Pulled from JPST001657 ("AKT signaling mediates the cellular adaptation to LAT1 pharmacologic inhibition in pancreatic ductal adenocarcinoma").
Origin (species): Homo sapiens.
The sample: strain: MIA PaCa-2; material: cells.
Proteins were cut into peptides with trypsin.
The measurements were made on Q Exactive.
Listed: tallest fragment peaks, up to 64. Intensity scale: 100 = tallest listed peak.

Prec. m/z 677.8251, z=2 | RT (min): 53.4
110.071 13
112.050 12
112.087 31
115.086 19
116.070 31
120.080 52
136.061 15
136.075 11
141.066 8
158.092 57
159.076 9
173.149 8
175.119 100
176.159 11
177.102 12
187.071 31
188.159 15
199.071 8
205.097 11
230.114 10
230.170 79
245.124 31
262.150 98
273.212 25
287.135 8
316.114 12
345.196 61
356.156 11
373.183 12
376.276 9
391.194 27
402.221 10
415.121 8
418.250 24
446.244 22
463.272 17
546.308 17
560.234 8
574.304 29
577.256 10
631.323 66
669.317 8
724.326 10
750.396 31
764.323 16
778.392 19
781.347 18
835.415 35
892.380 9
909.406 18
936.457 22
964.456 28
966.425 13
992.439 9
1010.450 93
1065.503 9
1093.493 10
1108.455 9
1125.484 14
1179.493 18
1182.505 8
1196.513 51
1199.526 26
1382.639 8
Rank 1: [TMT6plex]-DTQGFGEESR
Confidence: 0.99
Molecular formula: C53[13C]4H88N15[15N]O22; Precursor error: -0.5 ppm; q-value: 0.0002; Protein's organism: Homo sapiens; Residues the ladder does not order: none
Identified fragments:
m/z 175.119: y(1)+
m/z 262.150: y(2)+
m/z 1010.450: y(9)+
m/z 230.170: intact tag
m/z 631.323: b(4)+
m/z 345.196: b(1)+
m/z 158.092: y(1)-NH3+
m/z 120.080: imm F
m/z 835.415: b(6)+
m/z 750.396: a(5)+
m/z 245.124: y(2)-NH3+
m/z 112.087: imm R-NH3
m/z 187.071: internal GE
m/z 574.304: b(3)+
m/z 964.456: b(7)+
m/z 391.194: y(3)+
m/z 418.250: a(2)+
m/z 446.244: b(2)+
m/z 936.457: a(7)+
m/z 778.392: b(5)+
m/z 781.347: y(7)+
m/z 909.406: y(8)+
m/z 546.308: a(3)+
m/z 764.323: y(7)-NH3+
m/z 177.102: internal GF-CO
m/z 316.114: internal GEE
m/z 373.183: y(3)-H2O+
m/z 205.097: internal GF
m/z 724.326: y(6)+
m/z 577.256: y(5)+
m/z 230.114: internal TQ
m/z 1093.493: b(8)+
m/z 992.439: y(9)-H2O+
m/z 1065.503: a(8)+
m/z 159.076: internal GE-CO
m/z 892.380: y(8)-NH3+
m/z 287.135: internal TQG
m/z 560.234: y(5)-NH3+
m/z 669.317: p-NH3++